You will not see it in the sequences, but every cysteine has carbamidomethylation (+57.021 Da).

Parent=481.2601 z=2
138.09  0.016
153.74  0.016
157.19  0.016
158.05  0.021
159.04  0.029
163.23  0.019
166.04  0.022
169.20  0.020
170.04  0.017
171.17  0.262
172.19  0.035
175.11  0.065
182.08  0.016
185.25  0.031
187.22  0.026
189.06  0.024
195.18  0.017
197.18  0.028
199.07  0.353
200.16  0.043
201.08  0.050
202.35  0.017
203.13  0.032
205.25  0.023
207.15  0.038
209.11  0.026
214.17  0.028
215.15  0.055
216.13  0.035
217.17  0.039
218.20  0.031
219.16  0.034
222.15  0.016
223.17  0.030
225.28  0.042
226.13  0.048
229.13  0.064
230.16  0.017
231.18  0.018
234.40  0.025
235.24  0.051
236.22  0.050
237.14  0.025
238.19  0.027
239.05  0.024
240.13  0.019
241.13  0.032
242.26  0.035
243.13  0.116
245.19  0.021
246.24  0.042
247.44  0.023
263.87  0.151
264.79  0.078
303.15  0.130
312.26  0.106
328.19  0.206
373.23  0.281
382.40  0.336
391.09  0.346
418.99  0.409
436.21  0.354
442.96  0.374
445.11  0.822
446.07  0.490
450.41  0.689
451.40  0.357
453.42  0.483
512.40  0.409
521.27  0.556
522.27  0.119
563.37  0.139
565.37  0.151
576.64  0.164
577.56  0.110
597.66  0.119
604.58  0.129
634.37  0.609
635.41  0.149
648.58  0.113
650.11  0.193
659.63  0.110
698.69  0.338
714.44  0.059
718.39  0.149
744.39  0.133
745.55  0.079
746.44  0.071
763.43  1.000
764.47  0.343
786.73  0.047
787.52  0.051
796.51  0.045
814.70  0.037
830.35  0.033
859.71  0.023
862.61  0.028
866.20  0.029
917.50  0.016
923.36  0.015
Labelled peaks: 763.43 y6, 450.41 y3, 634.37 y5, 521.27 y4, 512.40 b5, 199.07 b2, 764.47 y6 13C, 382.40 y6++, 373.23 y6-H2O++, 171.17 a2, 328.19 b3, 635.41 y5 13C, 303.15 y2, 522.27 y4 13C, 175.11 y1, 787.52 b7
Proposed sequence: VVELAM(ox)QR 99%
Elemental formula: C40H72N12O13S
Error: -0.6 ppm
Explained intensity: 42%
Backbone bonds with an ion: 6 of 7
Measured neutral mass: 960.506 Da
Residues whose order the peaks leave open: none

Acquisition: Biological source: Arabidopsis thaliana. The digestion used trypsin. Mass spectrometer: LTQ Orbitrap Velos. MS2 resolution: low (0.5 m/z tolerance).